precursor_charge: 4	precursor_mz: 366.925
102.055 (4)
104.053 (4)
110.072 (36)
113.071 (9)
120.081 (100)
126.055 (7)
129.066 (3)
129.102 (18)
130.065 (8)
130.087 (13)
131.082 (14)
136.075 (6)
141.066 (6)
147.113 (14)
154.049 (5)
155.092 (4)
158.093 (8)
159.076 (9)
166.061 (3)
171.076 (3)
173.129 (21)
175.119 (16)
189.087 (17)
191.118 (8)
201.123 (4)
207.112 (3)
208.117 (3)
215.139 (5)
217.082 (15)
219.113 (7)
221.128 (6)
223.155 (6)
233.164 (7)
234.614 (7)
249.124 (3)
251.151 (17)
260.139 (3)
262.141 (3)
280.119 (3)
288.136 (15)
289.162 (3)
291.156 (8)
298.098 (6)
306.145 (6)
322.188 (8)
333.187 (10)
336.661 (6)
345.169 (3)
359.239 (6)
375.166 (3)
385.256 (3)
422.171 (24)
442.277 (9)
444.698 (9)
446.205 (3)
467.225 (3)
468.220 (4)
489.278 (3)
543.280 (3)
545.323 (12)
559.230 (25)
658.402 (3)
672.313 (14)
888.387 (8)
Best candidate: GTFASLSELHC[Carbamidomethyl]DK (99%)
Formula: C62H97N17O22S
Calculated monoisotopic mass: 1463.6715 Da
Matched intensity: 71%
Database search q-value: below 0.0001
Precursor neutral mass: 1463.671 Da
Stretches of unproven order: G1-T2, A4-L6, S7-E8
Ions assigned: [(102.055, "E immonium"), (110.072, "H immonium"), (120.081, "F immonium"), (129.102, "y1-H2O"), (130.087, "y1-NH3"), (131.082, "a2"), (141.066, "b2-H2O"), (147.113, "y1"), (159.076, "b2"), (173.129, "SL-CO internal"), (189.087, "SE-CO internal"), (191.118, "FA-CO internal"), (201.123, "SL internal"), (217.082, "SE internal"), (219.113, "FA internal"), (221.128, "TF-CO internal"), (223.155, "LH-CO internal"), (249.124, "TF internal"), (251.151, "LH internal"), (262.141, "y2"), (280.119, "y4++"), (288.136, "b3-H2O"), (298.098, "HC[Carbamidomethyl] internal"), (306.145, "b3"), (336.661, "y5++"), (422.171, "y3"), (444.698, "y7++"), (446.205, "b5-H2O"), (467.225, "SELH internal"), (559.230, "y4"), (672.313, "y5"), (888.387, "y7")]

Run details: The sample under study is from Mus musculus. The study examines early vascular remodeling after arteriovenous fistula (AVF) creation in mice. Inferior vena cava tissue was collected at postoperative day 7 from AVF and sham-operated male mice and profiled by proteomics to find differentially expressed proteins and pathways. Protein cleavage by trypsin. MS instrument: Q Exactive HF.